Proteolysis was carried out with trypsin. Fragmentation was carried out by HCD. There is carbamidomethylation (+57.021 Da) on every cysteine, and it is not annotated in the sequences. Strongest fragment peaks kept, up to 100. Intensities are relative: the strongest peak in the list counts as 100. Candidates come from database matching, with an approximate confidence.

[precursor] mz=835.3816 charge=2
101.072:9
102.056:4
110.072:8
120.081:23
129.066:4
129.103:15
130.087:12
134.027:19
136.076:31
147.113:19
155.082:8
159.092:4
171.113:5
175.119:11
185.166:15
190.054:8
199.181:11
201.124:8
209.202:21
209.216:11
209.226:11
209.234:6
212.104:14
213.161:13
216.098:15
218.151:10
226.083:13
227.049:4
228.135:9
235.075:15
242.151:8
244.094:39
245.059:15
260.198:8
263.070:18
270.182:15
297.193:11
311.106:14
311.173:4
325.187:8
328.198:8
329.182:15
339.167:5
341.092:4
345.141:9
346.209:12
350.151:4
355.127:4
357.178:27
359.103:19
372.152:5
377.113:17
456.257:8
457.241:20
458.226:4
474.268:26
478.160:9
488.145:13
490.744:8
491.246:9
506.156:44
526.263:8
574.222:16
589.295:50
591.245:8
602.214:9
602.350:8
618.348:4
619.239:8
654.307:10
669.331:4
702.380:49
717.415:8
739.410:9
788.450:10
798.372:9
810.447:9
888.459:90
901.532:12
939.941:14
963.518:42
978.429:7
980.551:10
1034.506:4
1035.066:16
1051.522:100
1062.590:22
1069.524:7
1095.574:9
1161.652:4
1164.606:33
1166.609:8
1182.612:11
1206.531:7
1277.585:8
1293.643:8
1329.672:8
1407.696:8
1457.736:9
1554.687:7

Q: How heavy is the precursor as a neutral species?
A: Take the m/z, subtract 1.00728, multiply what remains by 2, and you get 1668.749 Da.

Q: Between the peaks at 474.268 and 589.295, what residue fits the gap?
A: It works out to 115.027, which fits aspartate (D) (residue mass 115.027).

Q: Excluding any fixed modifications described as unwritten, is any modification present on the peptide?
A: Yes: deamidation on N3.

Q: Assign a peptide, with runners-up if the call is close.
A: CTN(+0.98)ELYWLDQQAK
Reliability: 99%

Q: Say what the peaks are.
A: {"101.072": "imm Q", "102.056": "imm E", "129.103": "y1-18", "130.087": "y1-17", "136.076": "imm Y", "147.113": "y1", "159.092": "imm W", "201.124": "y2-17", "216.098": "int. DQ-28", "218.151": "y2", "244.094": "int. DQ", "328.198": "y3-18", "329.182": "y3-17", "346.209": "y3", "350.151": "int. YW", "357.178": "int. LDQ", "359.103": "b3-18", "372.152": "int. DQQ", "377.113": "b3", "456.257": "y4-18", "457.241": "y4-17", "474.268": "y4", "478.160": "a4", "488.145": "b4-18", "506.156": "b4", "526.263": "y8^2", "589.295": "y5", "591.245": "a5", "602.214": "b5-17", "619.239": "b5", "702.380": "y6", "888.459": "y7", "1051.522": "y8", "1164.606": "y9", "1293.643": "y10"}

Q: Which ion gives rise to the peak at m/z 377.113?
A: The identity of the m/z 377.113 peak is b3: the first 3 residues (CTN), charge 1+.

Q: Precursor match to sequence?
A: The deviation from the calculated m/z of 835.3800 is +2.0 ppm.

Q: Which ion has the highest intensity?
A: m/z 1051.522 is assigned as y8, that is, the last 8 residues (YWLDQQAK), charge 1+.

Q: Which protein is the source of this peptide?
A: Periplakin (PPL, O60437), residues 222 to 234.